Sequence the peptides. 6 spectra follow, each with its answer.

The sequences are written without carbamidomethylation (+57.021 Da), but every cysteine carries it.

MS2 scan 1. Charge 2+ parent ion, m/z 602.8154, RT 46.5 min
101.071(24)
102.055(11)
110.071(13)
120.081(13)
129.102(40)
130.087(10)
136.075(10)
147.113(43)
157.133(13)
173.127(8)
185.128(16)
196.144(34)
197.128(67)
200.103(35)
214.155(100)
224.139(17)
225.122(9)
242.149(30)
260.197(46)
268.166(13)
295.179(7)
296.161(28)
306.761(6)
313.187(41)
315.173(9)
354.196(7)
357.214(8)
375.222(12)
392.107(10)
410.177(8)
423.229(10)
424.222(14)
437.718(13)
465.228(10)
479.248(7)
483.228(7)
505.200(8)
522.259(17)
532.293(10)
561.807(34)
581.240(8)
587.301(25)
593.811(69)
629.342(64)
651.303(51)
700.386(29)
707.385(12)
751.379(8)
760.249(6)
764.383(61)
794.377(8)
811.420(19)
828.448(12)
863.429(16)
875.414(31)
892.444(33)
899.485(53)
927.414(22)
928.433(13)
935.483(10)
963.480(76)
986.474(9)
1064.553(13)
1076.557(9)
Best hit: QLAQIEM[Oxidation]DLK
Assignment confidence: 99%
Protein match: V-type proton ATPase subunit C 2 (ATP6V1C2, Q8NEY4)
Location: 127-136
Fragment annotation: y1 (147.113); y2 (260.197); y3 (375.222); y4 (522.259); y5 (651.303); y6 (764.383); y7 (892.444); y8 (963.480); y9 (1076.557); b2 (242.149); b3 (313.187); y1-H2O (129.102); y1-NH3 (130.087); y3-H2O (357.214); y5-CH4SO (587.301); y6-CH4SO (700.386); y7-CH4SO (828.448); y7-NH3 (875.414); y7-H2O++ (437.718); y8-CH4SO (899.485); b2-H2O (224.139); b2-NH3 (225.122); b3-H2O (295.179); b3-NH3 (296.161); b4-NH3 (424.222); b8-H2O (927.414); a1 (101.071); a2 (214.155); p-H2O++ (593.811); internal LA-CO (157.133); internal LA (185.128); internal AQ (200.103); immonium E (102.055)

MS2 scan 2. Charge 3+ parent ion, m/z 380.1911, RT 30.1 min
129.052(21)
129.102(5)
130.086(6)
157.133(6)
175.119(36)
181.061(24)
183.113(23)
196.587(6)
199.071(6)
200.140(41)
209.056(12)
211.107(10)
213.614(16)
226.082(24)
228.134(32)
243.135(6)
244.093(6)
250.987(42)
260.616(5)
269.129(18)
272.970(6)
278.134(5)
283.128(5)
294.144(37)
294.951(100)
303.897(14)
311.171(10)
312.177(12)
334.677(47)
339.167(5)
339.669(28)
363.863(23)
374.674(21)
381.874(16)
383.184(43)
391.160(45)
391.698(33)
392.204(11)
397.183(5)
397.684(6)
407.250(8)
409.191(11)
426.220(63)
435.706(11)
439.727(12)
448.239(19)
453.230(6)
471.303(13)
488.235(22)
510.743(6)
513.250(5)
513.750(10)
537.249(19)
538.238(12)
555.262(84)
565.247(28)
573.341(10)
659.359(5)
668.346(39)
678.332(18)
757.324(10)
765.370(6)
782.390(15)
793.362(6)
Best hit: ENLNLENHR
Assignment confidence: 99%
Protein match: Zinc finger protein 18 (ZNF18, P17022)
Location: 296-304
Fragment annotation: y1 (175.119); y2 (312.177); y3 (426.220); y3++ (213.614); y4 (555.262); y4++ (278.134); y5 (668.346); y5++ (334.677); y6 (782.390); y6++ (391.698); y7++ (448.239); b2 (244.093); y3-NH3 (409.191); y4-H2O (537.249); y4-NH3 (538.238); y4-H2O++ (269.129); y6-NH3 (765.370); y6-NH3++ (383.184); y7-NH3++ (439.727); b2-H2O (226.082); b3-H2O (339.167); internal NL-CO (200.140); internal NL (228.134); internal LE (243.135)

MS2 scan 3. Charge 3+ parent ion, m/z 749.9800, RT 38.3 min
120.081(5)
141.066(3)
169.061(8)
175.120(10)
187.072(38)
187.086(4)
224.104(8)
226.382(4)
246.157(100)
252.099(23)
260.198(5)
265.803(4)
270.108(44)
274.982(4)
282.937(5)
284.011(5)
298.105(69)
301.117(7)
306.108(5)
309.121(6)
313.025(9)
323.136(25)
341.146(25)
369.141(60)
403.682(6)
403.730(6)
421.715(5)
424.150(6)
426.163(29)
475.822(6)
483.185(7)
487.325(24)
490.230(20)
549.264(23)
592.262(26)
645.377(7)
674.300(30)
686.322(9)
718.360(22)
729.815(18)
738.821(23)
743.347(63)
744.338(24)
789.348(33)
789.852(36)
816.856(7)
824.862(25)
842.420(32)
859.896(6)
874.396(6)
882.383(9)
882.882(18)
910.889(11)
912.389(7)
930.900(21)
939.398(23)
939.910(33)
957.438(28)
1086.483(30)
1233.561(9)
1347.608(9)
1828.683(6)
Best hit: [Acetyl]-EQAGGDATENFEDVGHSTDAR
Assignment confidence: 90%
Protein match: Cytochrome b5 (CYB5A, P00167)
Location: 53-73
Fragment annotation: y1 (175.120); y2 (246.157); y5 (549.264); y6 (686.322); y7 (743.347); y8 (842.420); y8++ (421.715); y9 (957.438); y10 (1086.483); y11 (1233.561); y12 (1347.608); y12++ (674.300); y13++ (738.821); y14++ (789.348); y15++ (824.862); y16++ (882.383); y17++ (910.889); y18++ (939.398); y13-H2O++ (729.815); y18-NH3++ (930.900); internal DA (187.072); internal AGGD (301.117); immonium F (120.081); y14++ 13C (789.852); y16++ 13C (882.882)

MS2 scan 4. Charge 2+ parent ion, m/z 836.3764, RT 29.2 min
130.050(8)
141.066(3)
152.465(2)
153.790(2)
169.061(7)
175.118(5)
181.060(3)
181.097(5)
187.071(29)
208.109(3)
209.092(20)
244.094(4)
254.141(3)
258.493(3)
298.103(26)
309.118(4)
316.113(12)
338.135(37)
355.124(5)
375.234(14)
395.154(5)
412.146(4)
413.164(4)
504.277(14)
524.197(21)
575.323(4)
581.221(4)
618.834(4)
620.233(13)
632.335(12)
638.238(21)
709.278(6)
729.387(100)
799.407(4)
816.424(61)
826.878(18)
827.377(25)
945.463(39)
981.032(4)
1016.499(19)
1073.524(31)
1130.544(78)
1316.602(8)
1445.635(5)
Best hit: Q[Deamidated]PEGEGGAESPGAESLR
Assignment confidence: 99%
Protein match: Transmembrane protein 79 (TMEM79, Q9BSE2)
Location: 32-48
Fragment annotation: y1 (175.118); y3 (375.234); y4 (504.277); y5 (575.323); y6 (632.335); y7 (729.387); y8 (816.424); y9 (945.463); y10 (1016.499); y11 (1073.524); y12 (1130.544); y14 (1316.602); y15 (1445.635); b4 (413.164); b2-H2O (209.092); b3-H2O (338.135); b4-H2O (395.154); b5-H2O (524.197); b6-H2O (581.221); b7-H2O (638.238); b8-H2O (709.278); p-H2O++ (827.377); internal EG-H2O (169.061); internal EG (187.071); internal GEG (244.094); internal EGE-H2O (298.103); internal EGE (316.113)

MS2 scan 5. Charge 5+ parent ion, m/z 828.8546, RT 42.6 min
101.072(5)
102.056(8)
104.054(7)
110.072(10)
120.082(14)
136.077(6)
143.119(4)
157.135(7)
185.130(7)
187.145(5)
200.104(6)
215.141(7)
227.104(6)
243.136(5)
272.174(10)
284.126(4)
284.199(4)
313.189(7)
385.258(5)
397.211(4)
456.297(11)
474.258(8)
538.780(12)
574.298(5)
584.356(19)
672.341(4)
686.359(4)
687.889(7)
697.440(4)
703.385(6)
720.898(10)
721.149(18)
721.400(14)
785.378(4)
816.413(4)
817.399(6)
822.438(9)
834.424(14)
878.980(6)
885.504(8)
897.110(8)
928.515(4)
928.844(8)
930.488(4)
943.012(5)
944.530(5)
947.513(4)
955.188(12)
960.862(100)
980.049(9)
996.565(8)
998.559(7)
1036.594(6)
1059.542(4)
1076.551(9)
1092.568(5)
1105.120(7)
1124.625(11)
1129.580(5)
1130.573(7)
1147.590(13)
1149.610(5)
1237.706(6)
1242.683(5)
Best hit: LTLNFNMLEALPEGLFQHLAALESLHLQGNQLQALPR
Assignment confidence: 99%
Protein match: Carboxypeptidase N subunit 2 (CPN2, P22792)
Location: 126-162
Fragment annotation: y2 (272.174); y3 (385.258); y4 (456.297); y5 (584.356); y6 (697.440); y9 (996.565); y10 (1124.625); y11 (1237.706); y12++ (687.889); y17++ (944.530); y18++ (980.049); y19++ (1036.594); y20++ (1105.120); y22++ (1242.683); y25+++ (928.515); y26+++ (960.862); y27+++ (998.559); b2 (215.141); b6 (703.385); b7 (834.424); b8 (947.513); b9 (1076.551); b10 (1147.590); b6-NH3 (686.359); b7-H2O (816.413); b7-NH3 (817.399); b8-NH3 (930.488); b10-H2O (1129.580); b10-NH3 (1130.573); a2 (187.145); internal AL-CO (157.135); internal AL (185.130); internal QA (200.104); internal PE (227.104); internal LE (243.136); internal PEG (284.126); internal LQA (313.189); internal LPEG (397.211); internal PEGLFQ (672.341); immonium Q (101.072); immonium E (102.056); immonium M (104.054); immonium H (110.072); immonium F (120.082); y25+++ 13C (928.844)

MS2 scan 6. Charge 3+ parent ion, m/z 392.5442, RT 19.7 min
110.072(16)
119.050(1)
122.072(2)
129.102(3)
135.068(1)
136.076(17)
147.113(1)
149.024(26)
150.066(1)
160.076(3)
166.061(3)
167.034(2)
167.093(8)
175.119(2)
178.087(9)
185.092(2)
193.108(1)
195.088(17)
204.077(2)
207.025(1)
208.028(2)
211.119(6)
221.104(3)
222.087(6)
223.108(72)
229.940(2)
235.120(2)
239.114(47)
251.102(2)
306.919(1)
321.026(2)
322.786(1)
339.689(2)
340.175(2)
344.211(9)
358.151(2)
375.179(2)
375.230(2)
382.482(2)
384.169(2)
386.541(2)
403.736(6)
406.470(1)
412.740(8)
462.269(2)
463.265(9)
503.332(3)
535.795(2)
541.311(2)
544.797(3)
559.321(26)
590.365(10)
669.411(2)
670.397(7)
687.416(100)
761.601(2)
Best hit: SYTHPSSLRK
Assignment confidence: 99%
Fragment annotation: y1 (147.113); y4 (503.332); y5 (590.365); y6 (687.416); y6++ (344.211); y7++ (412.740); y8++ (463.265); y9++ (544.797); b2 (251.102); y1-H2O (129.102); y6-H2O (669.411); y7-H2O++ (403.736); y9-H2O++ (535.795); a2 (223.108); p-H2O+++ (386.541); internal PS (185.092); internal TH-CO (211.119); internal TH-H2O (221.104); internal HP (235.120); internal TH (239.114); internal PSSLR (541.311); immonium H (110.072); immonium Y (136.076)

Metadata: Origin (species): Homo sapiens. Peptides were produced with trypsin as the protease. Which fragmentation method? HCD.